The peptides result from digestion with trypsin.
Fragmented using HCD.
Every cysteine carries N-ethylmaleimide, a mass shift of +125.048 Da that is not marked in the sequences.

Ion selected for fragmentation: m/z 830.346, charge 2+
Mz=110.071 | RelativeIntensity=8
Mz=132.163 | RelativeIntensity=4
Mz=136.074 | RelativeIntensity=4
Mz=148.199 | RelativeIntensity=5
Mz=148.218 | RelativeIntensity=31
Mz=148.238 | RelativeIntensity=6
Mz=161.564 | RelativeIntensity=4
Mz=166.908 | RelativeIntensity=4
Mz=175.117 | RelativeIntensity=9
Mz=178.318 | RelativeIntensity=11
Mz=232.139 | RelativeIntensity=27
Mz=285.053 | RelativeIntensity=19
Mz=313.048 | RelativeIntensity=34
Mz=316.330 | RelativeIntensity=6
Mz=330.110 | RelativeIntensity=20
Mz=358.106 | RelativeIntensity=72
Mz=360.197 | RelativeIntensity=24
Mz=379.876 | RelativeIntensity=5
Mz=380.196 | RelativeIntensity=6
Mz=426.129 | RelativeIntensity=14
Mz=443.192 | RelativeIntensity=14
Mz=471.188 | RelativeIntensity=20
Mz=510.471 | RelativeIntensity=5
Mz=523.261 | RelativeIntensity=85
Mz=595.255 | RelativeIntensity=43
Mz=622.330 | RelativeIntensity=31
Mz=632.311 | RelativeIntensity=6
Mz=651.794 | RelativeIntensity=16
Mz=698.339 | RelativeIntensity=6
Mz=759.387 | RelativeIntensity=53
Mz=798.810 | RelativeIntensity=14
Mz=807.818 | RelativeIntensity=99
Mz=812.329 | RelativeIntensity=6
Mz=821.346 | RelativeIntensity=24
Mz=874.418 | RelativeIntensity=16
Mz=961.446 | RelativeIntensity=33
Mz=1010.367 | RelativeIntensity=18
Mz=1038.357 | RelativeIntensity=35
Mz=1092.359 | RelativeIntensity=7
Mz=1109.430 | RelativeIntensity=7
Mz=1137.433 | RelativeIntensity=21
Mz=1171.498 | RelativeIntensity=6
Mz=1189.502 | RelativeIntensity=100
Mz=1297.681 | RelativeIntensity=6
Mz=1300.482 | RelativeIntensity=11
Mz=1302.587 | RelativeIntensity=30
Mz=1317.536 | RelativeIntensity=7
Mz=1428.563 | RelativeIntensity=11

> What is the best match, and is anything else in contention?
CEICSDHVYQGR
Estimated confidence: 99%

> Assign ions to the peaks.
175.117 y(1); 232.139 y(2); 360.197 y(3); 523.261 y(4); 622.330 y(5); 759.387 y(6); 380.196 y(6)++; 874.418 y(7); 961.446 y(8); 1189.502 y(9); 595.255 y(9)++; 1302.587 y(10); 651.794 y(10)++; 358.106 b(2); 471.188 b(3); 1038.357 b(7); 1137.433 b(8); 1300.482 b(9); 1428.563 b(10); 1171.498 y(9)-H2O; 330.110 a(2); 443.192 a(3); 1010.367 a(7); 1109.430 a(8); 821.346 p-H2O++; 110.071 immonium H; 136.074 immonium Y

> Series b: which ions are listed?
b2, b3, b7, b8, b9 and b10.